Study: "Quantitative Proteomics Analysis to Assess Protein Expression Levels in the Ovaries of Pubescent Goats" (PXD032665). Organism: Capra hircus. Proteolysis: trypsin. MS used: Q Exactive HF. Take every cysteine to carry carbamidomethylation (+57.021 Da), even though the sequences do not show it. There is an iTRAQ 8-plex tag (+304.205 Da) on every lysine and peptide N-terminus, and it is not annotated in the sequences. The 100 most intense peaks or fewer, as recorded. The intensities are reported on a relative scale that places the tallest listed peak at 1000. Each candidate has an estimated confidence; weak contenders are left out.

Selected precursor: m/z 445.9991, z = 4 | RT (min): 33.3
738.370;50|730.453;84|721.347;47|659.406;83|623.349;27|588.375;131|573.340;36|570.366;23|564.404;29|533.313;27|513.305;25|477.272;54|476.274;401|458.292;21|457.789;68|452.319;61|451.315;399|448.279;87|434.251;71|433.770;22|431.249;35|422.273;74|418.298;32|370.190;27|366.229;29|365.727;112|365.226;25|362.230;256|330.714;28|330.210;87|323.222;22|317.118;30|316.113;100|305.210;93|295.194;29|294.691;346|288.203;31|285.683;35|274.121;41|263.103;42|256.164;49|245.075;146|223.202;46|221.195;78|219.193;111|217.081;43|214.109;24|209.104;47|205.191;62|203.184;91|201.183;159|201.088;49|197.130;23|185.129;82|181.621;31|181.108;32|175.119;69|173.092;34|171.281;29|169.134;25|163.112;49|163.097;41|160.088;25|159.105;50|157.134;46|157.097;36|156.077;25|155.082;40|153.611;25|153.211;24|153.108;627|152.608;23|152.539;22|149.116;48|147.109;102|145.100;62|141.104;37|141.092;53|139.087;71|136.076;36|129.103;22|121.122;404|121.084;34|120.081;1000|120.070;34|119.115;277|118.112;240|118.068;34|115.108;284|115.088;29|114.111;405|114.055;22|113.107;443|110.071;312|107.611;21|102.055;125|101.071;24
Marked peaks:
  102.055 E immonium
  110.071 H immonium
  113.107 tag reporter
  114.111 tag reporter
  115.108 tag reporter
  118.112 tag reporter
  119.115 tag reporter
  121.122 tag reporter
  157.134 internal AL-CO
  173.092 internal EA-CO
  181.108 internal AH-CO
  185.129 internal AL
  201.088 internal EA
  209.104 internal AH
  217.081 internal DE-CO
  245.075 internal DE
  256.164 internal ALA
  263.103 internal FD
  294.691 y2(2+)
  295.194 y2(2+) 13C
  305.210 intact tag
  316.113 internal DEA
  317.118 internal DEA 13C
  330.210 y3(2+)
  330.714 y3(2+) 13C
  362.230 b1
  365.727 y4(2+)
  366.229 y4(2+) 13C
  422.273 y5(2+)
  448.279 a2
  451.315 y1
  452.319 y1 13C
  457.789 y6(2+)
  458.292 y6(2+) 13C
  476.274 b2
  513.305 y7-H2O(2+)
  570.366 y2-H2O
  588.375 y2
  623.349 b3
  659.406 y3
  721.347 b4-NH3
  730.453 y4
  738.370 b4
Hits:
1. GNFDEALAAHK [99%]
Modifications: only the fixed ones | Matched intensity: 60% | Bond coverage: 10 of 10 | Observed mass: 1779.967 Da